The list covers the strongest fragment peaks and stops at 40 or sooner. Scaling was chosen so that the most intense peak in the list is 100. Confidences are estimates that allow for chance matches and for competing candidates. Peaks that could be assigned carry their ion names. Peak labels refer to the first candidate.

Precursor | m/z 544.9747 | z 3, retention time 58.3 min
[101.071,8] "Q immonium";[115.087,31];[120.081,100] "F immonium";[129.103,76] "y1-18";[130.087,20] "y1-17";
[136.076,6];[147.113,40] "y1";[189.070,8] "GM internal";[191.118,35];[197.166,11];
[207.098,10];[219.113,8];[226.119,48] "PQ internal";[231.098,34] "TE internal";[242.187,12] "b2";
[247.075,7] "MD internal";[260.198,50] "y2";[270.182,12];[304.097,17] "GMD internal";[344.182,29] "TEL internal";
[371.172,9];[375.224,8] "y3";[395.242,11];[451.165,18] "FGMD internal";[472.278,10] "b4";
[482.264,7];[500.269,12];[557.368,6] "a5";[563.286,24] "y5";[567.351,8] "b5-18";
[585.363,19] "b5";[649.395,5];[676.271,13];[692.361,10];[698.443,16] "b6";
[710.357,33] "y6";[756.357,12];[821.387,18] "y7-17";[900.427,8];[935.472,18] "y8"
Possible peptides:
- IKTELLPQFGMDLK [0.99]
Chemical formula: C75H125N17O21S; Error: +4.0 ppm; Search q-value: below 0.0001; Protein: glycerophosphodiester phosphodiesterase (glpQ, A0AAE6IW36); Position in protein: 213-226; Residues whose order the peaks leave open: I1-K2, T3-E4, P7-Q8, G10-M11

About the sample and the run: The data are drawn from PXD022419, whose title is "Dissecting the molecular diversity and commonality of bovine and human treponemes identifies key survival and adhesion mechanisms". Sample details: material: cell pellet. Digest: trypsin. Spectra from Q Exactive.